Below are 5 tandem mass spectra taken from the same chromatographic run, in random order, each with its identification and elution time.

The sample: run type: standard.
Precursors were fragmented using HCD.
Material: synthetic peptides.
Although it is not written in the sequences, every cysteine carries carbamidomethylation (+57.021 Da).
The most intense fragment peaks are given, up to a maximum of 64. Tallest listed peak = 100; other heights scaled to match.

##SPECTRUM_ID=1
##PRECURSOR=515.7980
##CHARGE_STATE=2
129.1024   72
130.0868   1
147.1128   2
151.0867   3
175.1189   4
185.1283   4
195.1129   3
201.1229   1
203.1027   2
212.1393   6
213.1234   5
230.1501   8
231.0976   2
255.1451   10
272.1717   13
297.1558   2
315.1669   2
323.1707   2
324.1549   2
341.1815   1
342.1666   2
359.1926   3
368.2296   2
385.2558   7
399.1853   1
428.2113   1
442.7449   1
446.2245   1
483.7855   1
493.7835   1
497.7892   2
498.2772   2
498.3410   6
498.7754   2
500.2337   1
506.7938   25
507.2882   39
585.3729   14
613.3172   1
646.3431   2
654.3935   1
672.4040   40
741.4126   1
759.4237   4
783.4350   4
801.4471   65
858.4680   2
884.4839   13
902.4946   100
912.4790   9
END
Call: KTESSLLPR [99%]
Marked peaks:
902.4946: y8
801.4471: y7
672.4040: y6
507.2882: precursor-NH3++
506.7938: precursor-H2O++
585.3729: y5
884.4839: y8-H2O
272.1717: y2
255.1451: y2-NH3
230.1501: b2
385.2558: y3
498.3410: y4
212.1393: b2-H2O
213.1234: b2-NH3
783.4350: y7-H2O
759.4237: b7
175.1189: y1
359.1926: b3
231.0976: int(TE)
646.3431: b6
203.1027: int(TE-CO)
368.2296: y3-NH3
342.1666: b3-NH3
654.3935: y6-H2O
341.1815: b3-H2O
428.2113: b4-H2O
741.4126: b7-H2O
446.2245: b4
201.1229: int(SL)
442.7449: y8-H2O++
Retention time: 23.2 min

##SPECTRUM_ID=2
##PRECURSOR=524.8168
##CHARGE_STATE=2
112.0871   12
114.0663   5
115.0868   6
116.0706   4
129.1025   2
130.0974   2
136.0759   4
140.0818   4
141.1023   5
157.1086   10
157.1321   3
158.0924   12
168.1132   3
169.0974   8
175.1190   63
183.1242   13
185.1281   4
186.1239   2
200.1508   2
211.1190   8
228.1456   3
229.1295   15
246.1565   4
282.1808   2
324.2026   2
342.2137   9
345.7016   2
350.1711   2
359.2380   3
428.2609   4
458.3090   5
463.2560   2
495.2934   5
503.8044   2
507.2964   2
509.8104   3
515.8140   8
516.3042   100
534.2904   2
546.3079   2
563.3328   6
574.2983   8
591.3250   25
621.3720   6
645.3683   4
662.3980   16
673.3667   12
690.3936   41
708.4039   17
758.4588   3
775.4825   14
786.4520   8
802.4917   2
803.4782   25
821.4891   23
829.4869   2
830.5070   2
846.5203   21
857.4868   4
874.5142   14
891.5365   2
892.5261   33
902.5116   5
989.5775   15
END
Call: RALSYVLAR [99%]
Marked peaks:
516.3042: precursor-NH3++
175.1190: y1
690.3936: b6
892.5261: y8
803.4782: b7
591.3250: b5
821.4891: y7
846.5203: a8
708.4039: y6
662.3980: a6
229.1295: y2-NH3
874.5142: b8
775.4825: a7
158.0924: y1-NH3
673.3667: b6-NH3
112.0871: imm(R-NH3)
157.1086: y1-H2O
342.2137: y3-NH3
786.4520: b7-NH3
211.1190: b2-NH3
574.2983: b5-NH3
515.8140: precursor-H2O++
563.3328: a5
621.3720: y5
458.3090: y4
428.2609: b4
136.0759: imm(Y)
246.1565: y2
185.1281: int(AL)
857.4868: b8-NH3
359.2380: y3
228.1456: b2
157.1321: int(AL-CO)
350.1711: int(SYV)
200.1508: a2
345.7016: b6++
324.2026: b3-NH3
463.2560: int(LSYV)
Retention time: 28.1 min

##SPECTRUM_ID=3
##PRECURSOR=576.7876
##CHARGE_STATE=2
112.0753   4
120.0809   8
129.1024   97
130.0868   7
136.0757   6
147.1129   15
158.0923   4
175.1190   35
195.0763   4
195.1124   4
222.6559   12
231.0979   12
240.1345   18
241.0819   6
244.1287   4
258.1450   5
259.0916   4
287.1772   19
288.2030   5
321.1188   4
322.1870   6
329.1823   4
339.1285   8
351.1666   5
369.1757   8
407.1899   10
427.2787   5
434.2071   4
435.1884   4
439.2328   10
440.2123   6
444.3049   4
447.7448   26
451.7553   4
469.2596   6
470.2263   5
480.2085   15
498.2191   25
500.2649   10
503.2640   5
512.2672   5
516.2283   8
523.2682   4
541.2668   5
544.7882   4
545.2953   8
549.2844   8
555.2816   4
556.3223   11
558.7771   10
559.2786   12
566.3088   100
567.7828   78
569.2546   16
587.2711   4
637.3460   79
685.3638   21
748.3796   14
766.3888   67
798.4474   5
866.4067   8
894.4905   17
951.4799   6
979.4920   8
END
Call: EEKEAPFFR [99%]
Marked peaks:
566.3088: y4
637.3460: y5
567.7828: precursor-H2O++
766.3888: y6
175.1190: y1
447.7448: y7++
498.2191: b4-H2O
240.1345: int(EK-H2O)
894.4905: y7
569.2546: b5-H2O
748.3796: y6-H2O
231.0979: a2
407.1899: b7-H2O++
439.2328: y7-NH3++
369.1757: b3-H2O
120.0809: imm(F)
516.2283: b4
549.2844: y4-NH3
469.2596: y3
322.1870: y2
241.0819: b2-H2O
512.2672: y8++
258.1450: int(EK)
503.2640: y8-H2O++
587.2711: b5
329.1823: int(KEA)
259.0916: b2
158.0923: y1-NH3
Retention time: 29.1 min

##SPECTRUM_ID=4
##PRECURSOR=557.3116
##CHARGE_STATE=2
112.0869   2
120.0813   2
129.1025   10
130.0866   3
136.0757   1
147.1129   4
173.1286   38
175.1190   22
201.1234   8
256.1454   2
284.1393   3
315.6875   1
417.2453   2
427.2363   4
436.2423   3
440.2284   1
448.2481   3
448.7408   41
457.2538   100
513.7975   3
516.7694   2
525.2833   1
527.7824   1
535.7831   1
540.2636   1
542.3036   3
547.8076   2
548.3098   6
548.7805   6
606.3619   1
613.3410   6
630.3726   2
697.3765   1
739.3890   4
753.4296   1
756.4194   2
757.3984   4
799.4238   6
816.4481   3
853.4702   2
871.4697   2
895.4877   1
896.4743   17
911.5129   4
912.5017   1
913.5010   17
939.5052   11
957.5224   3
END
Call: SIPWGRLER [99%]
Marked peaks:
457.2538: y7++
448.7408: y7-NH3++
173.1286: a2
175.1190: y1
913.5010: y7
896.4743: y7-NH3
939.5052: b8
201.1234: b2
613.3410: y5-NH3
548.3098: precursor-H2O++
799.4238: y6-NH3
911.5129: a8
739.3890: int(PWGRLE)
284.1393: int(PW)
513.7975: y8++
448.2481: y7-H2O++
816.4481: y6
256.1454: int(PW-CO)
417.2453: y3
112.0869: imm(R-NH3)
630.3726: y5
895.4877: y7-H2O
697.3765: b6
315.6875: y5++
Retention time: 32.5 min

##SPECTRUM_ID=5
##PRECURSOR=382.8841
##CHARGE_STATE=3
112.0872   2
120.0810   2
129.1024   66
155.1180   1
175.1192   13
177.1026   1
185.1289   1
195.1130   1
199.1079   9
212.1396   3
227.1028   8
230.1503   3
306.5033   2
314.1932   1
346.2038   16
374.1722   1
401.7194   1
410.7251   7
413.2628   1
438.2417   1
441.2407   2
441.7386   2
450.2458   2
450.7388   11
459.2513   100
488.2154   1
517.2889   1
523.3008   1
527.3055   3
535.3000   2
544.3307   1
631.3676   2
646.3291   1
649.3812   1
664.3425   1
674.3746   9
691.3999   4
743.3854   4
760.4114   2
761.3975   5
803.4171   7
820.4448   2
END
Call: TKPEFNVRR [99%]
Marked peaks:
459.2513: y7++
346.2038: y5++
175.1192: y1
450.7388: y7-NH3++
674.3746: y5-NH3
199.1079: int(PE-CO)
227.1028: int(PE)
803.4171: y6-NH3
410.7251: y6++
691.3999: y5
743.3854: int(PEFNVR)
230.1503: b2
527.3055: y4-NH3
212.1396: b2-H2O
306.5033: y7+++
112.0872: imm(R-NH3)
820.4448: y6
120.0810: imm(F)
450.2458: y7-H2O++
401.7194: y6-H2O++
374.1722: int(PEF)
517.2889: int(FNVR)
544.3307: y4
413.2628: y3-NH3
488.2154: int(PEFN)
523.3008: y8++
314.1932: y2-NH3
Retention time: 16.4 min